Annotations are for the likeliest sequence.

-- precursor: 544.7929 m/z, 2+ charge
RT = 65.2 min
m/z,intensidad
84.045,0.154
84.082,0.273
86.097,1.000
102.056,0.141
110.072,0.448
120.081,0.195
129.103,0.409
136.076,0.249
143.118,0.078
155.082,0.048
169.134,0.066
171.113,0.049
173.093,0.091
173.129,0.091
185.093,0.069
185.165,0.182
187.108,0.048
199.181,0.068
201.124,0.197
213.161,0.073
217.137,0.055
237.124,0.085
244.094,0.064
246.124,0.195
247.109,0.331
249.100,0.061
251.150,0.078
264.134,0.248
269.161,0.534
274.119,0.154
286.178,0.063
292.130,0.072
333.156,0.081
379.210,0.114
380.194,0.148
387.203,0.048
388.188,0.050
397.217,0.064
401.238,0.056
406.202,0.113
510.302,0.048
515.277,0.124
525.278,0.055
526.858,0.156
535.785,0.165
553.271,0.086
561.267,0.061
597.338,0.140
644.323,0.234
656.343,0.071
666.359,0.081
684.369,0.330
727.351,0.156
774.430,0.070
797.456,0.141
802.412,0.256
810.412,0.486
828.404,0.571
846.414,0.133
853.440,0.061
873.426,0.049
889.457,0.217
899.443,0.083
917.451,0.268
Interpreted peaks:
84.045 → immonium Q-NH3
86.097 → immonium L/I
110.072 → immonium H
136.076 → immonium Y
173.129 → internal-LS-CO
201.124 → internal-LS
251.150 → y2-H2O
264.134 → a2
269.161 → y2
274.119 → b2-H2O
292.130 → b2
379.210 → y3-H2O
380.194 → y3-NH3
387.203 → b3-H2O
388.188 → b3-NH3
397.217 → y3
401.238 → internal-LSSI
510.302 → y4
535.785 → prec-H2O++
561.267 → b5-H2O
597.338 → y5
666.359 → y6-H2O
684.369 → y6
797.456 → y7
802.412 → b7-H2O
Match: QYLSSIQHL (high)
Formula: C49H77N13O15; Calculated monoisotopic mass: 1087.5662 Da; Explained intensity: 47%; Bond coverage: 6 of 8; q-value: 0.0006; Protein's organism: Homo sapiens

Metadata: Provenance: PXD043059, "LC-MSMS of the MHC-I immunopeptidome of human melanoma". The sample was obtained from Homo sapiens. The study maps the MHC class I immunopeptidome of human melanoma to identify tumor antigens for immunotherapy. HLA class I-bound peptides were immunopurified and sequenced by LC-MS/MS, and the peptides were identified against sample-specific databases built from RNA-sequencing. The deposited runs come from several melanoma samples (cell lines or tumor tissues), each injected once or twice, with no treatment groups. The sample: extract: MHC class I immunoprecipitated peptides. Proteolytic digestion was not part of the sample preparation. Acquired on orbitrap.